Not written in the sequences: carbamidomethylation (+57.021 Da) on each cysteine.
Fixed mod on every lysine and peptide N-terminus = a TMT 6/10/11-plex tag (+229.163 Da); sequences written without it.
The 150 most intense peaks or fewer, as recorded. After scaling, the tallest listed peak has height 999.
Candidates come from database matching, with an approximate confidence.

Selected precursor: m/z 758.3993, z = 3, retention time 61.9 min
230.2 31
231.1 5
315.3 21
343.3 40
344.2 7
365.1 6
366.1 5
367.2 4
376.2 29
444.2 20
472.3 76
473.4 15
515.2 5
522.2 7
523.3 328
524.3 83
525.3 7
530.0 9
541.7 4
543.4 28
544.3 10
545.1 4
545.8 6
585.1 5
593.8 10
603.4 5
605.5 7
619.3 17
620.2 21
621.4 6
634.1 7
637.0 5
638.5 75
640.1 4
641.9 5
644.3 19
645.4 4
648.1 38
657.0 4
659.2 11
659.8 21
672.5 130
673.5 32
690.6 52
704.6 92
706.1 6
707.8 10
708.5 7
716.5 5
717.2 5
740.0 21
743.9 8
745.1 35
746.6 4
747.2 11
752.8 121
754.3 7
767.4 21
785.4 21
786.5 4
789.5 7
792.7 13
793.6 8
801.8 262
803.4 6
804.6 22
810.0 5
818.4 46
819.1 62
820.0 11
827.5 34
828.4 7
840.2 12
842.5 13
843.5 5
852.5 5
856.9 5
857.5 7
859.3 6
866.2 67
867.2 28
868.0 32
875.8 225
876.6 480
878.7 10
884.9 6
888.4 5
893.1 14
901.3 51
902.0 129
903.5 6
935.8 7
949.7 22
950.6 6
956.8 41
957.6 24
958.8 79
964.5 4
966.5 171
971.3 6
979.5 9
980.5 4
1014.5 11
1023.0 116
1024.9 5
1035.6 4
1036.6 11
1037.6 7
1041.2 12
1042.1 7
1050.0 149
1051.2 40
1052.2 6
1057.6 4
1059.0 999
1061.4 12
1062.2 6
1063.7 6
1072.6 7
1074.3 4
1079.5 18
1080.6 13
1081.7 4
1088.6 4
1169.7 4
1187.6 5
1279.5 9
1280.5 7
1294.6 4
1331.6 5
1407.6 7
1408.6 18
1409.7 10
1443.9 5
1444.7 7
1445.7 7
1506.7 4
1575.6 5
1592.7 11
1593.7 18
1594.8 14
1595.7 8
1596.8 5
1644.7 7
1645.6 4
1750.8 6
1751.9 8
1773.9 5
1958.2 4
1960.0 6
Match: no peptide assigned
Observed mass: 2272.176 Da

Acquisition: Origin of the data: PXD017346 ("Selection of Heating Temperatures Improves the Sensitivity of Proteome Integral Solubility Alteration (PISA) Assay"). The specimen is from Homo sapiens. Recorded for this sample: material: cell line lysate. Digestion enzyme: trypsin. Precursors were fragmented using CID; instrument: Orbitrap Fusion. Fragment m/z values are accurate only to about 0.5.